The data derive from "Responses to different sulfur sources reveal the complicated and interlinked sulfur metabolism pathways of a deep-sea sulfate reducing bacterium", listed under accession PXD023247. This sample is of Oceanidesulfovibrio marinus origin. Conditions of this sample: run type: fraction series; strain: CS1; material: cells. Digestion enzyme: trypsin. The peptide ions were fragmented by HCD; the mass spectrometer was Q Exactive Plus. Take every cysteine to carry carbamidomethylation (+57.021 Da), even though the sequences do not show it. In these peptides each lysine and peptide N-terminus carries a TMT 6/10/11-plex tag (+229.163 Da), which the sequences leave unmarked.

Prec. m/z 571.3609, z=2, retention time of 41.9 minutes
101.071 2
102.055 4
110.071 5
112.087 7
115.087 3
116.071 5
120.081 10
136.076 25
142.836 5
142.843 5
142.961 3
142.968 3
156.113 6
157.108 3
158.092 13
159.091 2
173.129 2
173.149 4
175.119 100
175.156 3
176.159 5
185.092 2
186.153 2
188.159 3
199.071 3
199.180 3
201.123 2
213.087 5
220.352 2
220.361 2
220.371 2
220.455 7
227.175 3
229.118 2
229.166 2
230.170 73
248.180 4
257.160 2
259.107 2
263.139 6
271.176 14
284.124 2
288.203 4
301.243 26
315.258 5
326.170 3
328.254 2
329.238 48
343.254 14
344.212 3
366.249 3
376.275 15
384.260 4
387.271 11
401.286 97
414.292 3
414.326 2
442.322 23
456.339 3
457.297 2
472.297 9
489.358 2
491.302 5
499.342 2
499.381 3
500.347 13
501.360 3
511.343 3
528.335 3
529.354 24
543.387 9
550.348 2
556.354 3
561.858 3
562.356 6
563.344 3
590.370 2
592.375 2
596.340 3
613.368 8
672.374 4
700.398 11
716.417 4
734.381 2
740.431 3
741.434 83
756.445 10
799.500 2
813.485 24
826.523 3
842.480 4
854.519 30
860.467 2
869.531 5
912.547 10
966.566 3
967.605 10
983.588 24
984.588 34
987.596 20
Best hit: VLSPDLLR
Reliability: 0.99
Modified residues: only the fixed ones; Formula: C49[13C]4H93N12[15N]O14; Precursor error: +0.3 ppm; Neutral mass: 1140.707 Da
Peak annotations: immonium R-NH3 (112.087), y1-H2O (157.108), y1-NH3 (158.092), internal LS-CO (173.129), y1 (175.119), internal SP (185.092), internal LL-CO (199.180), internal LS (201.123), internal PD (213.087), internal LL (227.175), internal DL (229.118), tag ion (230.170), y2-NH3 (271.176), y2 (288.203), a1 (301.243), internal PDL (326.170), b1 (329.238), y3-NH3 (384.260), y3 (401.286), a2 (414.326), b2 (442.322), a3 (501.360), b3-H2O (511.343), b3 (529.354), p-H2O(2+) (562.356), y5-NH3 (596.340), y5 (613.368), y6 (700.398), b5 (741.434), y7 (813.485), a6 (826.523), b6 (854.519), b7 (967.605)
Likely interfering peptide: NLALDLVR [z=2] - y3 (387.271), b2 (457.297), b3 (528.335), b5 (756.445), y7 (799.500), b6 (869.531)